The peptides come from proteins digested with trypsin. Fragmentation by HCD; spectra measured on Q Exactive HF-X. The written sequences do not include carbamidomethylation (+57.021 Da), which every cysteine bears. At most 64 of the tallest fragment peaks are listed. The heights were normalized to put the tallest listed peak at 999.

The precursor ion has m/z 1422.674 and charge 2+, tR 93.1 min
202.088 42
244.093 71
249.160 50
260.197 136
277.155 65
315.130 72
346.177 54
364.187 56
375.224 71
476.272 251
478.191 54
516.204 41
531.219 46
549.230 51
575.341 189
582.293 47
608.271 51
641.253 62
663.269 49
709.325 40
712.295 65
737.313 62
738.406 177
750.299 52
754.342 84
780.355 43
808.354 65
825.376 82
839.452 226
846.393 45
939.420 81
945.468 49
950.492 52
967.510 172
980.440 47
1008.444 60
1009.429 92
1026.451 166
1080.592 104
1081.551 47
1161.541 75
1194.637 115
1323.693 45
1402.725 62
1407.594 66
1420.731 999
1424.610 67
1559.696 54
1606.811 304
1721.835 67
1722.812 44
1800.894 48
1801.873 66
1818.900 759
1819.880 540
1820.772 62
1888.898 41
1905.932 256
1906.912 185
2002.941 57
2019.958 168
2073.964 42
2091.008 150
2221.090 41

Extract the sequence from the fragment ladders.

Taking the precursor at m/z 1422.674 with its charge of 2+, we get a neutral mass of 2843.333 Da.

Take water plus a proton (19.018) as the start and read the y series from the C-terminus:
y2 260.197: +241.179 = a gap that may be K + L/I (this step gives no order)
y3 375.224: +115.027 = D
y4 476.272: +101.048 = T
y5 575.341: +99.069 = V
y6 738.406: +163.065 = Y
y7 839.452: +101.046 = T
y8 967.510: +128.058 = Q
y9 1080.592: +113.082 = L/I
y10 1194.637: +114.045 = N
y12 1420.731: +226.094 = a gap that may be E + P (this step gives no order)
y13 1606.811: +186.080 = W
y14 1721.835: +115.024 = D
y15 1818.900: +97.065 = P
y16 1905.932: +87.032 = S
y17 2019.958: +114.026 = N
y18 2091.008: +71.050 = A
From the final y ion to the whole peptide (MH+): 753.33 = a gap of unknown composition

b series from the N-terminal end, starting value H+ (1.007):
b2 277.155: +276.148 = a gap that may be L/I + Y (this step gives no order)
b3 364.187: +87.032 = S
b ion 754.342: +390.155 = a gap of unknown composition
b ion 825.376: +71.034 = A
b ion 939.420: +114.044 = N
b ion 1026.451: +87.031 = S
b ion 1424.610: +398.159 = a gap of unknown composition

From these steps alone: {276.148}S{390.155}ANSPDW{226.094}NLQTYVTD{241.179}. Mass does not tell L from I, so L stands for either.

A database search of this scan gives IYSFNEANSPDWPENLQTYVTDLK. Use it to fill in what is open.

IY accounts for the 276.148 gap (calc. 276.147).
FNE accounts for the 390.155 gap (calc. 390.154).
PE accounts for the 226.094 gap (calc. 226.095).
LK accounts for the 241.179 gap (calc. 241.179).
Calculated mass 2843.329 Da; observed 2843.333 Da.

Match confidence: 99%
Ions assigned: 260.197 [y2]; 375.224 [y3]; 476.272 [y4]; 575.341 [y5]; 738.406 [y6]; 839.452 [y7]; 967.510 [y8]; 1080.592 [y9]; 1194.637 [y10]; 1420.731 [y12]; 1606.811 [y13]; 1721.835 [y14]; 1818.900 [y15]; 1905.932 [y16]; 2019.958 [y17]; 2091.008 [y18]; 277.155 [b2]; 364.187 [b3]; 754.342 [b6]; 825.376 [b7]; 939.420 [b8]; 1026.451 [b9]; 1424.610 [b12]; 950.492 [y8-NH3]; 1402.725 [y12-H2O]; 1800.894 [y15-H2O]; 1801.873 [y15-NH3]; 1888.898 [y16-NH3]; 2002.941 [y17-NH3]; 2073.964 [y18-NH3]; 346.177 [b3-H2O]; 608.271 [b5-NH3]; 737.313 [b6-NH3]; 808.354 [b7-NH3]; 1008.444 [b9-H2O]; 1009.429 [b9-NH3]; 1407.594 [b12-NH3]; 249.160 [a2]; 244.093 [NE internal]; 315.130 [NEA internal]; 478.191 [SFNE internal]